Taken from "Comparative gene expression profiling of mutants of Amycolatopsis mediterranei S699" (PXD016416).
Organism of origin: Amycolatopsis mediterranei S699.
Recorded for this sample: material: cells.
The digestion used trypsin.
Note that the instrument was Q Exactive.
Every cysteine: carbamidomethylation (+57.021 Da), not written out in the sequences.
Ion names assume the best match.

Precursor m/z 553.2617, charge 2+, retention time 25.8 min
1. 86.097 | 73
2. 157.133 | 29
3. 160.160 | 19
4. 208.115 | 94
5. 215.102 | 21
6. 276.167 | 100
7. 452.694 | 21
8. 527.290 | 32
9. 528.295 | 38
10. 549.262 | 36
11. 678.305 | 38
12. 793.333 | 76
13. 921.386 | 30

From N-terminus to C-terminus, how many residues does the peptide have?
Length: 10 residues.

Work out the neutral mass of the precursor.
Neutral mass = 2 × (m/z − 1.00728) = 1104.509 Da.

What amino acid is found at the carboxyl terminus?
Arginine, R.

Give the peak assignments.
276.17: y2; 549.26: y5; 678.31: y6; 793.33: y7; 921.39: y8; 157.13: a2; 86.10: Imm-L/I

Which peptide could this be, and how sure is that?
- LAQDESADTR (confidence 0.99)

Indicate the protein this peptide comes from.
Chromosome segregation-related protein (RAM_07990, A0A9R0NT11), residues 88 to 97.

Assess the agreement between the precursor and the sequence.
That is an error of +3.7 ppm, since the calculated m/z is 553.2596.

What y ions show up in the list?
y2, y5, y6, y7 and y8.